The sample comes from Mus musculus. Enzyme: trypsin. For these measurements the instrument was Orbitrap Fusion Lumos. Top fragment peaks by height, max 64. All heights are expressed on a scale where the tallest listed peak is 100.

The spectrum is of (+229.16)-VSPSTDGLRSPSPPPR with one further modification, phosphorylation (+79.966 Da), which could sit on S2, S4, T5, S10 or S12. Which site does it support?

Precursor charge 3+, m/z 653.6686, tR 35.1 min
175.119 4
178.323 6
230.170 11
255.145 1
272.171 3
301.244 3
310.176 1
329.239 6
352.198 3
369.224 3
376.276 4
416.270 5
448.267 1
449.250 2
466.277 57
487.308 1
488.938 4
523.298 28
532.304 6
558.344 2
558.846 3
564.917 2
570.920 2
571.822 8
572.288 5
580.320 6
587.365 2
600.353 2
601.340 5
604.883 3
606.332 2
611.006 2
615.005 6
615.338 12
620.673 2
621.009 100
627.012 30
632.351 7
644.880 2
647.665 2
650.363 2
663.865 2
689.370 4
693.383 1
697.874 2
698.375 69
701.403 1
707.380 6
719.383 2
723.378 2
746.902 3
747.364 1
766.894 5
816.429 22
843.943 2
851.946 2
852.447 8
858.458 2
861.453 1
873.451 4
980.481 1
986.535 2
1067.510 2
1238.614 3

S12 is the modified position, so the peptide reads (+229.16)-VSPSTDGLRSPS(+79.97)PPPR. The ions b10^2 at 615.338 and b11^2 at 663.865 fit S12 and not S10. The modification must be on S12, not on T5, to fit b9^2 at 571.822, b10^2 at 615.338 and b6 at 816.429. Checked against b9^2 at 571.822, b10^2 at 615.338 and b6 at 816.429: S12 fits, no fit for S4.

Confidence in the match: 90%
Could also be: (+229.16)-VSPSTDGLRS(+79.97)PSPPPR - 10%
Peak identities (top candidate): 175.12 -> y1, 230.17 -> intact tag, 255.15 -> y2-NH3, 272.17 -> y2, 301.24 -> a1, 329.24 -> b1, 352.20 -> y3-NH3, 369.22 -> y3, 416.27 -> b2, 448.27 -> y4-H2O, 449.25 -> y4-NH3, 466.28 -> y4, 523.30 -> y10-H3PO4^2, 571.82 -> b9^2, 572.29 -> y10^2, 600.35 -> b4, 606.33 -> b10-H2O^2, 615.34 -> b10^2, 621.01 -> parent-H3PO4^3, 632.35 -> y6-H3PO4, 647.67 -> parent-H2O^3, 663.87 -> b11^2, 698.38 -> b12-H3PO4^2, 701.40 -> b5, 719.38 -> y7-H3PO4, 723.38 -> y14-H3PO4^2, 746.90 -> b13-H3PO4^2, 747.36 -> b12^2, 766.89 -> y15-H3PO4^2, 816.43 -> b6, 873.45 -> b7, 986.54 -> b8